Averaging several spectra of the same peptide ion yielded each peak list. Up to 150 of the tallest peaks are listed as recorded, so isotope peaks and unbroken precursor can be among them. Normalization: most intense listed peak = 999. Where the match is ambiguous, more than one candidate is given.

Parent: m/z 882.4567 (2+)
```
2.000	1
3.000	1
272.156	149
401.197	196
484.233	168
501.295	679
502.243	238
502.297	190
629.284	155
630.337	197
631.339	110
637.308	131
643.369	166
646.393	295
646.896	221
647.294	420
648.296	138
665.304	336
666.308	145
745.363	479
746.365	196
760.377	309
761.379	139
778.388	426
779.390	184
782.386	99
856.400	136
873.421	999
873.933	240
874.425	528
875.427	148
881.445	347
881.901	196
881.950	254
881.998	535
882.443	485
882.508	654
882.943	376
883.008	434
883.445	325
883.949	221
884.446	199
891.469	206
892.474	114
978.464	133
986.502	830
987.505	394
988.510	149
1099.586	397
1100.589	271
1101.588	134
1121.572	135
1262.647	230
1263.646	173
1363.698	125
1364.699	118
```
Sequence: SLAETYLLQDEPGLSK
Estimated confidence: 99%
Modified residues: none | Calculated monoisotopic mass: 1762.8989 Da | Intensity explained: 74% | Backbone bonds with an ion: 10 of 15 | Order taken from the database: S1-L2, P12-K16
Fragment matches:
  272.156 b3
  401.197 b4
  484.233 b5-H2O
  501.295 y5
  502.243 b5
  502.297 y5 iso1
  630.337 y6
  631.339 y6 iso1
  637.308 a6
  647.294 b6-H2O
  648.296 b6-H2O iso1
  665.304 b6
  666.308 b6 iso1
  745.363 y7
  746.365 y7 iso1
  760.377 b7-H2O
  761.379 b7-H2O iso1
  778.388 b7
  779.390 b7 iso1
  782.386 y14++
  856.400 y8-NH3
  873.421 y8
  874.425 y8 iso1
  875.427 y8 iso2
  882.443 prec++
  882.943 prec++ iso1
  883.445 prec++ iso2
  883.949 prec++ iso3
  891.469 b8
  892.474 b8 iso1
  986.502 y9
  987.505 y9 iso1
  988.510 y9 iso2
  1099.586 y10
  1100.589 y10 iso1
  1101.588 y10 iso2
  1262.647 y11
  1263.646 y11 iso1
  1363.698 y12
  1364.699 y12 iso1

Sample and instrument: Sampled organism(s): Zea mays. The spectra were recorded with CID fragmentation.